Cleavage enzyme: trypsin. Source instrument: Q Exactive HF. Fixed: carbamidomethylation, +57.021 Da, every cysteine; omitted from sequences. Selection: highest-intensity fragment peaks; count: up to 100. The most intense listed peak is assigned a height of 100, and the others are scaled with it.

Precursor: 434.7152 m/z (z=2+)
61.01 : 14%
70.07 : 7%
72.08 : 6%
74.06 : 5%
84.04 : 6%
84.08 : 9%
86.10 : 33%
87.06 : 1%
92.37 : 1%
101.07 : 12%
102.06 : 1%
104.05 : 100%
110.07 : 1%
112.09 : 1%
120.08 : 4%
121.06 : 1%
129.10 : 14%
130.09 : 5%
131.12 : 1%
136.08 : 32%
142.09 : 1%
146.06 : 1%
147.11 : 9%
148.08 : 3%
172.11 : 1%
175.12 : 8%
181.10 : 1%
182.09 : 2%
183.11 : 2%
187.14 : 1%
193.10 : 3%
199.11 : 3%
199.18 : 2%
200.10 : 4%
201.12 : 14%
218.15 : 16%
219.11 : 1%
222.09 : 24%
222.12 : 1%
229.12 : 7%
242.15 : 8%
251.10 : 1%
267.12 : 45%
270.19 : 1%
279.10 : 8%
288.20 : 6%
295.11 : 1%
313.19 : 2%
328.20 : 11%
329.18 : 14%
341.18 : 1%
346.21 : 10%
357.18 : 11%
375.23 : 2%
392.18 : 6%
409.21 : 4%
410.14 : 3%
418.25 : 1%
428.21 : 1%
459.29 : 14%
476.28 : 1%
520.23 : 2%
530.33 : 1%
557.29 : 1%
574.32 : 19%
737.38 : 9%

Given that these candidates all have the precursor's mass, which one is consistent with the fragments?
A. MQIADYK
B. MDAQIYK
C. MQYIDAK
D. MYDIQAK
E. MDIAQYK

D: MYDIQAK. Tally of matched b and y ions: 2 for A, 2 for B, 3 for C, 8 for D and 2 for E.

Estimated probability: 99%
Fragment matches: 84.04 = Q-NH3 immonium; 84.08 = K-NH3 immonium; 86.10 = L/I immonium; 101.07 = Q immonium; 104.05 = M immonium; 129.10 = y1-H2O; 130.09 = y1-NH3; 136.08 = Y immonium; 147.11 = y1; 172.11 = internal QA-CO; 200.10 = internal QA; 201.12 = y2-NH3; 218.15 = y2; 229.12 = internal DI; 242.15 = internal IQ; 251.10 = internal YD-CO; 267.12 = a2; 279.10 = internal YD; 295.11 = b2; 313.19 = internal IQA; 328.20 = y3-H2O; 329.18 = y3-NH3; 346.21 = y3; 357.18 = internal DIQ; 392.18 = internal YDI; 410.14 = b3; 428.21 = internal DIQA; 459.29 = y4; 557.29 = y5-NH3; 574.32 = y5; 737.38 = y6